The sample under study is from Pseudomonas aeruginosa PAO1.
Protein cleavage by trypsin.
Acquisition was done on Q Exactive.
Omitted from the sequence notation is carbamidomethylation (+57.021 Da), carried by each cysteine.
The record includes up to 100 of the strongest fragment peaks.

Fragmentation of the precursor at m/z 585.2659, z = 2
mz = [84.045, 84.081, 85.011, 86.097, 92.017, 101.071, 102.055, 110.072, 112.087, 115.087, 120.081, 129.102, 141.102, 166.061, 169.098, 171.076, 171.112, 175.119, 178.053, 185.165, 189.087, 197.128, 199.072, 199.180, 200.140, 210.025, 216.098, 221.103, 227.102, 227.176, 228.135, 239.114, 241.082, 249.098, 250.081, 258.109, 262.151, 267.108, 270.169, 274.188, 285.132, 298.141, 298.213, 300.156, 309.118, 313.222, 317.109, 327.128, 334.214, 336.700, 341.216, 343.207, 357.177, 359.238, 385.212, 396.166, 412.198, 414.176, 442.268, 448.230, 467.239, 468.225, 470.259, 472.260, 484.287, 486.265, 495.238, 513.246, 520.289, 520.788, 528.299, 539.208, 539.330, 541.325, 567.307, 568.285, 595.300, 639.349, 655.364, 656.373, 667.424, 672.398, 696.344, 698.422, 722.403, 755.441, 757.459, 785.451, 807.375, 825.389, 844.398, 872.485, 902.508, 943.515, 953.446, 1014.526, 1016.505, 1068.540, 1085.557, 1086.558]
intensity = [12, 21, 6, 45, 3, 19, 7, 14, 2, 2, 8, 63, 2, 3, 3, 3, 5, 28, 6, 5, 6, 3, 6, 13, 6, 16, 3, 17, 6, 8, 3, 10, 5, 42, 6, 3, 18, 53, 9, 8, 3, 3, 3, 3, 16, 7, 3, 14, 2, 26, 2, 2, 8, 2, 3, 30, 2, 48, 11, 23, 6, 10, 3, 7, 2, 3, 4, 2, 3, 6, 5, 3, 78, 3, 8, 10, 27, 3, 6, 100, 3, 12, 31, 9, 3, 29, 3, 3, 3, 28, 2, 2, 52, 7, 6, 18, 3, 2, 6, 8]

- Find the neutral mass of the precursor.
  First m/z − 1.00728, then × 2: 1168.517 Da.

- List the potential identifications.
  ESQETFWSR (99%)

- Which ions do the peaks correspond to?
    84.045 immonium E-18
  101.071 immonium Q
  102.055 a1
  112.087 immonium R-17
  120.081 immonium F
  175.119 y1
  189.087 a2
  199.072 b2-18
  262.151 y2
  327.128 b3-18
  448.230 y3
  468.225 y7-18^2
  595.300 y4
  696.344 y5
  807.375 y6-18
  825.389 y6
  953.446 y7
Likely co-fragmented peptide: EHFVPAEIAR, charge 2, m/z 584.81; its peaks: b2 267.108, y3 359.238, b3 414.176, b4 513.246, y6 656.373, y7 755.441, y8 902.508